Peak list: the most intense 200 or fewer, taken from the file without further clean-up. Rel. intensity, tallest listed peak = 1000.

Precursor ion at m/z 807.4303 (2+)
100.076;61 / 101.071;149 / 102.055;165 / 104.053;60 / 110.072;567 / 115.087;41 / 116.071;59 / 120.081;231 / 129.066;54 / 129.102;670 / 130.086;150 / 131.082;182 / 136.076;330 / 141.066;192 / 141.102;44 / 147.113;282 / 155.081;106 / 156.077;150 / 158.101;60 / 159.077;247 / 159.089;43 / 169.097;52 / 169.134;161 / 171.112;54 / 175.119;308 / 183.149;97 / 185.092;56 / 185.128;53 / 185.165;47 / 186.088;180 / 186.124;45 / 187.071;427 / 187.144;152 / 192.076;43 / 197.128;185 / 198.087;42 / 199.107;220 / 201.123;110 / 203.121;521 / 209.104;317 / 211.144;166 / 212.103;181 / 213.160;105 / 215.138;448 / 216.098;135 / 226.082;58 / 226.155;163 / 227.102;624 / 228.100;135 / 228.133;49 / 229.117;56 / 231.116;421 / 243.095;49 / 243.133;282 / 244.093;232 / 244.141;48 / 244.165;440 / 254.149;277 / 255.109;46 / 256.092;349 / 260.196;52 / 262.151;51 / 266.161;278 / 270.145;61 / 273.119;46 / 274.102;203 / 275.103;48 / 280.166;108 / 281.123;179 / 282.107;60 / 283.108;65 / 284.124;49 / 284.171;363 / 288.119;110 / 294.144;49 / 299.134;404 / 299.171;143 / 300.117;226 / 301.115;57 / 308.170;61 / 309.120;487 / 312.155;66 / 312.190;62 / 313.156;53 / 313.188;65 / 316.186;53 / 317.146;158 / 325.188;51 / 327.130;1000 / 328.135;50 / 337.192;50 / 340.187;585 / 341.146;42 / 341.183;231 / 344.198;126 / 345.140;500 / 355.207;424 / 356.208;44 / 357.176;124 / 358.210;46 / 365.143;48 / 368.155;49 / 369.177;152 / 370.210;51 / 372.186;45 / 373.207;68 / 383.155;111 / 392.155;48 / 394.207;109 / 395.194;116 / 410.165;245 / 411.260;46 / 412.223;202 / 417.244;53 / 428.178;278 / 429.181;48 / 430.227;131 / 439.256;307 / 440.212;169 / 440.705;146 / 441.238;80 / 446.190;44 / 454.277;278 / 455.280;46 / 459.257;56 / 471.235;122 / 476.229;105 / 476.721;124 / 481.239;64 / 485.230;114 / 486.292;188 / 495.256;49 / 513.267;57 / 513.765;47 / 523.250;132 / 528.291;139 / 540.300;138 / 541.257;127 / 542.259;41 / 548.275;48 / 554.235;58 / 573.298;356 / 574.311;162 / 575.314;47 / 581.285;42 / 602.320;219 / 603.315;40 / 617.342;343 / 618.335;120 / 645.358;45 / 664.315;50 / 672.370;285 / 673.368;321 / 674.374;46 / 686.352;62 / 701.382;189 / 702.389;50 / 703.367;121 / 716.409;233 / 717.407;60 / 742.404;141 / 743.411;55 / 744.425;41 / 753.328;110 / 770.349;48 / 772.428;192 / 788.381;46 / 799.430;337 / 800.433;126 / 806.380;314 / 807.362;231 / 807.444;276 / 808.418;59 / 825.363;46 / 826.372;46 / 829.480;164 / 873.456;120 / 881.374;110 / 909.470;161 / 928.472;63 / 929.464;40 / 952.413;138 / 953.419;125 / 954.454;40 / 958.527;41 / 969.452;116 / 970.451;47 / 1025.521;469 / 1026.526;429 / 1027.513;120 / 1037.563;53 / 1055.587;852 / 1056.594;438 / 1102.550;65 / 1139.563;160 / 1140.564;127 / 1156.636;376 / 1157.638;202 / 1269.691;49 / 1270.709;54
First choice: ADGTITPEIVYVAHK
Probability: 99%
Mods: none; Calculated mass: 1612.8461 Da; Cleavages seen: 12 of 14; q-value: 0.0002; From protein: Histidine biosynthesis trifunctional protein (his-3, P07685); Protein positions: 594-608; Taxon: Neurospora crassa; Precursor neutral mass: 1612.846 Da; Order not shown by the fragments: A1-D2, E8-I9
Fragment assignments: 102.055 = imm(E) | 110.072 = imm(H) | 129.102 = y1-H2O | 130.086 = y1-NH3 | 136.076 = imm(Y) | 147.113 = y1 | 159.077 = a2 | 187.071 = b2 | 216.098 = a3 | 226.082 = b3-H2O | 244.093 = b3 | 256.092 = int DGT-H2O | 266.161 = y2-H2O | 274.102 = int DGT | 275.103 = int DGT+i | 284.171 = y2 | 308.170 = int VAH | 312.190 = int ITP | 316.186 = int TIT | 317.146 = a4 | 327.130 = b4-H2O | 328.135 = b4-H2O+i | 340.187 = int PEI | 345.140 = b4 | 355.207 = y3 | 356.208 = y3+i | 373.207 = int GTIT | 439.256 = int PEIV | 440.212 = b5-H2O | 454.277 = y4 | 455.280 = y4+i | 471.235 = int YVAH | 541.257 = b6-H2O | 542.259 = b6-H2O+i | 602.320 = int PEIVY | 617.342 = y5 | 701.382 = int PEIVYV | 702.389 = int PEIVYV+i | 716.409 = y6 | 717.407 = y6+i | 958.527 = y8 | 1055.587 = y9 | 1056.594 = y9+i | 1156.636 = y10 | 1157.638 = y10+i

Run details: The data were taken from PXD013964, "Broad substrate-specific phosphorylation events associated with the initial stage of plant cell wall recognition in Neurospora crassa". organism=Neurospora crassa. The sample: strain: FGSC 2489; genotype: wild type; medium: Vogel's salts, pre-grown on 2% sucrose; treatment: glucomannodextrins; dose: 2 mM; time: 2 minute. Protein cleavage by trypsin. The experiment used Q Exactive as its mass spectrometer.